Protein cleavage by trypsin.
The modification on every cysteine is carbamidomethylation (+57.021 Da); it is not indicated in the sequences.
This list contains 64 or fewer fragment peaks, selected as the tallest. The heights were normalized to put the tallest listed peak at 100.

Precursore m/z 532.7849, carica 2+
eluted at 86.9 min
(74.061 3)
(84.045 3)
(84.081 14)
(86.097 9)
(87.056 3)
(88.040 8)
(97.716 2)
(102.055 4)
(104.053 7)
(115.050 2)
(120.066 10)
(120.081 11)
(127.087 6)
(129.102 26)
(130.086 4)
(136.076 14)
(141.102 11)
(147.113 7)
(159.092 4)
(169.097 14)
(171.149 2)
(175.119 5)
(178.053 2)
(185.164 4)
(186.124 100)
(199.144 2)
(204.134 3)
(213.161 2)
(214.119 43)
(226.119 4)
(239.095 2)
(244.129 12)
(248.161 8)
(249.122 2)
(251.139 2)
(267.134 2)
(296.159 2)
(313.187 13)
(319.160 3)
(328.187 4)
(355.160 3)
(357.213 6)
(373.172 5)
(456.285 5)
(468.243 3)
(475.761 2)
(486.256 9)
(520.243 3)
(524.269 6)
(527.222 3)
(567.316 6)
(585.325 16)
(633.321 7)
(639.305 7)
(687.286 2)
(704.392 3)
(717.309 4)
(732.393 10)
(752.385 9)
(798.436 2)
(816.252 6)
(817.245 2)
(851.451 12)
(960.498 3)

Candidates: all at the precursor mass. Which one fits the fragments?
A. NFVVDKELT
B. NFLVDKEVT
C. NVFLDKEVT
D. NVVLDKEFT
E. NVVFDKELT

D = NVVLDKEFT.

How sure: 99%
Peak identities: {"T immonium": 74.061, "E-H2O immonium": 84.045, "K-NH3 immonium": 84.081, "L/I immonium": 86.097, "a1+": 87.056, "D immonium": 88.040, "y1-H2O+": 102.055, "y1+": 120.066, "F immonium": 120.081, "int. VV-CO": 171.149, "int. VL-CO": 185.164, "a2+": 186.124, "int. VV": 199.144, "int. VL": 213.161, "b2+": 214.119, "int. DK": 244.129, "y2-H2O+": 249.122, "y2+": 267.134, "b3-NH3+": 296.159, "b3+": 313.187, "int. VLD": 328.187, "int. DKE-H2O": 355.160, "int. LDK": 357.213, "int. DKE": 373.172, "int. VLDK": 456.285, "y8++": 475.761, "int. LDKE": 486.256, "int. DKEF": 520.243, "y4+": 524.269, "y5+": 639.305, "y6+": 752.385, "b7+": 798.436, "y7+": 851.451}